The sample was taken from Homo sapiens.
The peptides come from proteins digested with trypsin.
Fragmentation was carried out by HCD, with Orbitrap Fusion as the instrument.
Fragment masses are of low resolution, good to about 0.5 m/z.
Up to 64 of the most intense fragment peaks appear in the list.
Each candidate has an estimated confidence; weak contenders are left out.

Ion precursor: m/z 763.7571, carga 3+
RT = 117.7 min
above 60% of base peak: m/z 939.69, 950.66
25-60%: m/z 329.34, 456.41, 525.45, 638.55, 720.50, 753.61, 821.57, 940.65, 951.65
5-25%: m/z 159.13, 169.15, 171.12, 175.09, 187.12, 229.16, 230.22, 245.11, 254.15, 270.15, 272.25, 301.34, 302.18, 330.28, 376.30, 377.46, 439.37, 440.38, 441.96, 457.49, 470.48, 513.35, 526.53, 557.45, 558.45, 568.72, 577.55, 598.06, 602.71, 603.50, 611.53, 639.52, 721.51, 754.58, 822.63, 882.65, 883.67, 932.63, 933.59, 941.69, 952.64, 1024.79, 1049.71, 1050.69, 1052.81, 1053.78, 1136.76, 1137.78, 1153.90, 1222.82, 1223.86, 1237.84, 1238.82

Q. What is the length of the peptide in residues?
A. It contains 19 residues.

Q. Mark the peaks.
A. 456.41 [y4], 557.45 [y5 +T], 720.50 [y6 +Y], 821.57 [y7 +T], 950.66 [y8 +E], 1049.71 [y9 +V], 1136.76 [y10 +S], 1237.84 [y11 +T], 329.34 [b1 +(tmt)-V], 638.55 [b4 +PVL], 753.61 [b5 +D], 377.46 [b5++], 882.65 [b6 +E], 441.96 [b6++], 939.69 [b7 +G], 470.48 [b7++], 1052.81 [b8 +L], 1153.90 [b9 +T], 577.55 [b9++], 439.37 [y4-NH3], 1222.82 [b10-H2O], 301.34 [a1], 1024.79 [a8], 525.45 [b3 or y9++], 932.63 [y17++ or y8-H2O], 440.38 [y4-NH3 13C], 457.49 [y4 13C], 558.45 [y5 13C], 639.52 [b4 13C], 721.51 [y6 13C], 754.58 [b5 13C], 822.63 [y7 13C], 883.67 [b6 13C], 940.65 [b7 13C], 951.65 [y8 13C], 1050.69 [y9 13C], 1053.78 [b8 13C], 1137.78 [y10 13C], 1223.86 [b10-H2O 13C], 1238.82 [y11 13C]

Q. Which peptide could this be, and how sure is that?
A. (tmt)-VPVLDEGLTSVETYTPAIR
Assignment confidence: 99%